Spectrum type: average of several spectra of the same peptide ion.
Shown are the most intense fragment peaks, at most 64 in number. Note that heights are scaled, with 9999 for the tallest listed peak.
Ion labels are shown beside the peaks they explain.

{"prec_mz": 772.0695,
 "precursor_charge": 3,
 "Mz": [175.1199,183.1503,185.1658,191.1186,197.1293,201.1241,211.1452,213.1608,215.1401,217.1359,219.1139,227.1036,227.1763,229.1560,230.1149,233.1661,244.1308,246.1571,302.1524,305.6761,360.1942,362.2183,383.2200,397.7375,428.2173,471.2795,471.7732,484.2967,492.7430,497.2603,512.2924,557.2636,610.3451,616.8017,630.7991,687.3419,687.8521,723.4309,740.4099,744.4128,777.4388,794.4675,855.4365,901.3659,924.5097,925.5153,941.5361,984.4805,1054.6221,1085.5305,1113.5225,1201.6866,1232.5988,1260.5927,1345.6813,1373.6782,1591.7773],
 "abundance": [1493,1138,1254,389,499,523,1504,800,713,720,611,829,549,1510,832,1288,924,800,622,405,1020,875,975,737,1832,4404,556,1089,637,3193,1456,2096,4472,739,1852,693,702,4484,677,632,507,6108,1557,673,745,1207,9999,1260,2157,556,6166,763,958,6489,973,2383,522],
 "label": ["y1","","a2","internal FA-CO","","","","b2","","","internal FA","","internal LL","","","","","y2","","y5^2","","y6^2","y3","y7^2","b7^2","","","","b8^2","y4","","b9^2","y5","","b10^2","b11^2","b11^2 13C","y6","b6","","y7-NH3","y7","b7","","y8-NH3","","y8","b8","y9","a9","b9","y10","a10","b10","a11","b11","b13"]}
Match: LVNREQDEEFIFALLNHAR
Assignment confidence: confident
Other contenders: none
PTMs: none
Formula: C103H160N30O31
Monoisotopic mass: 2313.1866 Da
Bond coverage: 14 of 18
From protein: Oxygen-independent coproporphyrinogen III oxidase (hemN, P32131)
Residues whose order the peaks leave open: L1-V2, N3-Q6

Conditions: Source species: Escherichia coli. The spectra were recorded with HCD fragmentation.